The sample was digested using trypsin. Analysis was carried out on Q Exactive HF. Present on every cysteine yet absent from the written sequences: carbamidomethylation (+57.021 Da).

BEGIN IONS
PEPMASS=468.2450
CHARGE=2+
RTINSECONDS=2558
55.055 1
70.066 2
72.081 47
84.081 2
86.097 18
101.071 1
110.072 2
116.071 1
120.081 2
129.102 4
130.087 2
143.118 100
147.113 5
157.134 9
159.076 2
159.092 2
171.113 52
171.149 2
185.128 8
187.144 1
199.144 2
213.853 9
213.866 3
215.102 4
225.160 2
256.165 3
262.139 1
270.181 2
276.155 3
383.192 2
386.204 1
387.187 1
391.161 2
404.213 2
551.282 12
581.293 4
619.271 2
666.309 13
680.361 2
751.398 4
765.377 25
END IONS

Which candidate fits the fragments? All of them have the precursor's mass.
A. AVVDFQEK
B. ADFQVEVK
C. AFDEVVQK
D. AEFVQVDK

A, which is AVVDFQEK.

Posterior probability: 99%
Interpreted peaks:
147.113,y1
276.155,y2
404.213,y3
551.282,y4
666.309,y5
765.377,y6
383.192,y6++
171.113,b2
270.181,b3
129.102,y1-H2O
130.087,y1-NH3
386.204,y3-H2O
387.187,y3-NH3
143.118,a2
171.149,internal VV-CO
199.144,internal VV
215.102,internal VD
391.161,internal DFQ
72.081,imm(V)
84.081,imm(K-NH3)
101.071,imm(Q)
120.081,imm(F)